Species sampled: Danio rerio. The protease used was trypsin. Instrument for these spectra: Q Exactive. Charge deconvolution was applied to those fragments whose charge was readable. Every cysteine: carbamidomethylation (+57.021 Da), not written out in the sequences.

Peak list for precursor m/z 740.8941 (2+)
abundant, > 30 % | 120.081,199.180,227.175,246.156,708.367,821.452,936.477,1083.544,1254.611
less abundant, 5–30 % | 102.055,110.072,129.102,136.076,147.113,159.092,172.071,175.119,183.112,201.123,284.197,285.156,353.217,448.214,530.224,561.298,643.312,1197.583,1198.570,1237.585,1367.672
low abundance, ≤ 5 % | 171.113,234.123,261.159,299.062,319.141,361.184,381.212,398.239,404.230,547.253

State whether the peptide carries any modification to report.
No modifications to list.

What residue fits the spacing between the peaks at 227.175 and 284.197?
A residue mass of 57.021, that of glycine (G), matches the observed gap of 57.022.

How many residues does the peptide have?
13 residues long.

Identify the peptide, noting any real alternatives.
  LLGNFDLFLSDAR [99%]

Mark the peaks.
- 1254.611: y11
- 199.180: a2
- 246.156: y2
- 936.477: y8
- 708.367: y6
- 821.452: y7
- 1083.544: y9
- 120.081: Imm-F
- 227.175: b2
- 561.298: y5
- 448.214: y4
- 175.119: y1
- 172.071: int. GN
- 1197.583: y10
- 1237.585: y11-17
- 285.156: int. LGN
- 284.197: b3
- 643.312: b6-17
- 201.123: int. LS
- 183.112: int. LS-18
- 361.184: y3
- 319.141: int. GNF
- 171.113: int. LG
- 261.159: int. LF
- 381.212: b4-17
- 398.239: b4